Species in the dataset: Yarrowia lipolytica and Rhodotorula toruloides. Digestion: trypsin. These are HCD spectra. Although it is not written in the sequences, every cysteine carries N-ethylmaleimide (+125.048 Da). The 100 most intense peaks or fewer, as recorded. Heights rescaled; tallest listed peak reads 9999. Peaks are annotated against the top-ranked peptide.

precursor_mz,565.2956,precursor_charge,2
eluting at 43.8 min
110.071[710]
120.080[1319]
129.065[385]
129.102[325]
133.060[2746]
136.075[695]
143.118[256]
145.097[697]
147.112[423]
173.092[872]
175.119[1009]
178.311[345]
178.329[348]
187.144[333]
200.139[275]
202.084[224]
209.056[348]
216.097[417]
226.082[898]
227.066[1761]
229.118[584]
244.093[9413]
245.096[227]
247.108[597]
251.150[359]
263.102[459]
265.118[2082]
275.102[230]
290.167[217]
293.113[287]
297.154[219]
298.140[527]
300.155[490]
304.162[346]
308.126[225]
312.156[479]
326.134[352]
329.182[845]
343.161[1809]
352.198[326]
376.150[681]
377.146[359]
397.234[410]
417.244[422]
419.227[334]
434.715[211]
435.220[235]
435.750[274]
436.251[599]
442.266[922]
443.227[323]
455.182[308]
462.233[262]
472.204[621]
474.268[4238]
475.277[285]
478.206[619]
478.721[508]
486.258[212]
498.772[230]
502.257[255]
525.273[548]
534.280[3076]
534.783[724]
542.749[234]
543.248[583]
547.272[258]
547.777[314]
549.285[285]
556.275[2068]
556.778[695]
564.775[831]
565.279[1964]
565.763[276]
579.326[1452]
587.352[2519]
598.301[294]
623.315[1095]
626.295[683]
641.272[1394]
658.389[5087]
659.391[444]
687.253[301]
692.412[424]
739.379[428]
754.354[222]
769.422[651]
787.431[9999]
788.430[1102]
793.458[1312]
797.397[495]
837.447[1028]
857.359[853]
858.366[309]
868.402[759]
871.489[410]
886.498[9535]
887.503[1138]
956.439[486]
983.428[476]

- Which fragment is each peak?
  {"175.119": "y1", "304.162": "y2", "417.244": "y3", "474.268": "y4", "587.352": "y5", "658.389": "y6", "787.431": "y7", "886.498": "y8", "244.093": "b2", "343.161": "b3", "472.204": "b4", "769.422": "y7-H2O", "226.082": "b2-H2O", "227.066": "b2-NH3", "326.134": "b3-NH3", "455.182": "b4-NH3", "216.097": "a2", "229.118": "internal-VE", "300.155": "internal-VEA", "245.096": "b2 13C", "659.391": "y6 13C", "788.430": "y7 13C", "887.503": "y8 13C"}

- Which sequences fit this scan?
  DQVEAIGIER
Confidence: near certain